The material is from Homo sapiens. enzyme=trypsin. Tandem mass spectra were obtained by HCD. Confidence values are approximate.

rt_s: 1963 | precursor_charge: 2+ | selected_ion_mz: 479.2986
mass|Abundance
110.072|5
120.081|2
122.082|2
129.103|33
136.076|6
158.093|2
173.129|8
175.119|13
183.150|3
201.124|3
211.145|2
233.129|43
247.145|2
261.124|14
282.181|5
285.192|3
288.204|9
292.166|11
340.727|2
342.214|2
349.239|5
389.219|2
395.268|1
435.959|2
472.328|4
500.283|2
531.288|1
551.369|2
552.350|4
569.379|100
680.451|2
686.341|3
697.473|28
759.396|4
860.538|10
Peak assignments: y5 569.379, a2 233.129, y6 697.473, b2 261.124, y1 175.119, int. YK 292.166, y7 860.538, y2 288.204, imm Y 136.076, y6²⁺ 349.239, int. PIA 282.181, y4 472.328, y5-NH3 552.350, y5²⁺ 285.192, int. PI-CO 183.150, b3 389.219, y3-NH3 342.214, y6-NH3²⁺ 340.727, int. PI 211.145, y6-NH3 680.451, y1-NH3 158.093, int. PIAL 395.268
Match: PYKPIALR - confident, 99%
Explained intensity: 80%; Source protein: Metastasis-associated protein MTA1 (MTA1, Q13330); Taxon: Homo sapiens; Observed mass: 956.583 Da